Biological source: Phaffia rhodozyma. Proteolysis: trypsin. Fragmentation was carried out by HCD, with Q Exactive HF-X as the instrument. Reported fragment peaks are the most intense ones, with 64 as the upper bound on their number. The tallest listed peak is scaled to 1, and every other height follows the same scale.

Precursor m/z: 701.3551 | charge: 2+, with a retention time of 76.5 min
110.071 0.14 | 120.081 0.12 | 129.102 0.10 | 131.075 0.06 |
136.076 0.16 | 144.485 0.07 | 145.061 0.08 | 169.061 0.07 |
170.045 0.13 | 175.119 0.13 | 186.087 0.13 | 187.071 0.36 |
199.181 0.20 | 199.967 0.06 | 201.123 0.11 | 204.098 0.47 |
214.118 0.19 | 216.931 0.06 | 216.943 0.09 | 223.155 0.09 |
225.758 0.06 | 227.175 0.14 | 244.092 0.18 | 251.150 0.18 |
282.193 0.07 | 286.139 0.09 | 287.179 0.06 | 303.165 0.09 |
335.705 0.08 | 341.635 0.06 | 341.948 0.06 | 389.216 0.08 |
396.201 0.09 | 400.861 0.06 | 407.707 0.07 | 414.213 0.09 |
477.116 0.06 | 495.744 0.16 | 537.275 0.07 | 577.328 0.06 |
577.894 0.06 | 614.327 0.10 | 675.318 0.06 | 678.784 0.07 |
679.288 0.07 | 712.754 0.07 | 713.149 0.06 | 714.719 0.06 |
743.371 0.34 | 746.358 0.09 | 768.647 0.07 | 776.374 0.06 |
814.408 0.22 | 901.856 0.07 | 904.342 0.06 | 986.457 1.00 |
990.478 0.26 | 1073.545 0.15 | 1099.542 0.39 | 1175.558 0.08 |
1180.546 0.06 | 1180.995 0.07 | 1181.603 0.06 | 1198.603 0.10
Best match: HLYSLEAGDIVNA (confidence 0.99)
Molecular formula: C62H96N16O21; Precursor error: +1.5 ppm; Matched intensity: 55%; Backbone bonds with an ion: 8 of 12; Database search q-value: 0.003; From protein: G protein beta subunit-like protein (A0A0F7SLI5); Residues: 255-267; Neutral mass: 1400.696 Da; Peptide ends: one end was not made by the enzyme; Stretches of unproven order: H1-L2, S4-L5, G8-D9, N12-A13
Peak labels: {"y2": 204.098, "y3": 303.165, "b2": 251.150, "b3": 414.213, "b5": 614.327, "b6": 743.371, "b7": 814.408, "b7++": 407.707, "b9": 986.457, "b10": 1099.542, "b11": 1198.603, "y2-H2O": 186.087, "y2-NH3": 187.071, "y3-NH3": 286.139, "b3-H2O": 396.201, "a2": 223.155, "internal SL": 201.123, "internal VN": 214.118, "internal AGD": 244.092, "immonium H": 110.071, "immonium Y": 136.076}